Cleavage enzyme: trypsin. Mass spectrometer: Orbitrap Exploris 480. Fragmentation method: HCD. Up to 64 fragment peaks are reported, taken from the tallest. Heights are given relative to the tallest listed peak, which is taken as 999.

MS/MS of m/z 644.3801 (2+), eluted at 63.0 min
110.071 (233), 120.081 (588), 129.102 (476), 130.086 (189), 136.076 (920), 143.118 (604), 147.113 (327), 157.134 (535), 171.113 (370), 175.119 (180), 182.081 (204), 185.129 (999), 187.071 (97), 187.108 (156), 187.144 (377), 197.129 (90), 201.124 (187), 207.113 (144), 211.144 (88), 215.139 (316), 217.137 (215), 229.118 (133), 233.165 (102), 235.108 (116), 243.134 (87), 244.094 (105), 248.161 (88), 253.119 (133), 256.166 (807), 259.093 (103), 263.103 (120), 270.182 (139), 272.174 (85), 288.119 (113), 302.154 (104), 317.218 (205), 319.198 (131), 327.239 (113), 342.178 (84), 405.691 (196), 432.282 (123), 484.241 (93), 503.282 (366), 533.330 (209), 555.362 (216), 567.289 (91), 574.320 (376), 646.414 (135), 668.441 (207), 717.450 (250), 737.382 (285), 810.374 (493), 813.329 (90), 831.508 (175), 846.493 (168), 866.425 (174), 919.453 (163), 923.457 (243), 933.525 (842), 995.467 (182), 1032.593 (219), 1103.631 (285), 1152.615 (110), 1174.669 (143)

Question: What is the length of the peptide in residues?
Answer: 13 residues long.

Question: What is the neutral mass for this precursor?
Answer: 1286.746 Da; that is (m/z − 1.00728) times 2.

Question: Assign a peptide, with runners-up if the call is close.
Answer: IAAVSEALTLATK
Estimated probability: 0.99
Next best: none in contention

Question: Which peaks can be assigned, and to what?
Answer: y1 at 147.11, y2 at 248.16, y3 at 319.20, y4 at 432.28, y5 at 533.33, y6 at 646.41, y7 at 717.45, y8 at 846.49, y9 at 933.53, y10 at 1032.59, y11 at 1103.63, y12 at 1174.67, b2 at 185.13, b3 at 256.17, y1-18 at 129.10, y1-17 at 130.09, a2 at 157.13, int(SEA) at 288.12

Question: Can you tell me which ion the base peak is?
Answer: m/z 185.129 is due to b2, that is, the first 2 residues (IA), charge 1+.

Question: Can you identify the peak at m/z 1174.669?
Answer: What appears at m/z 1174.669 is y12, namely the last 12 residues (AAVSEALTLATK), charge 1+.

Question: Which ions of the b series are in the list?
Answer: b2 and b3.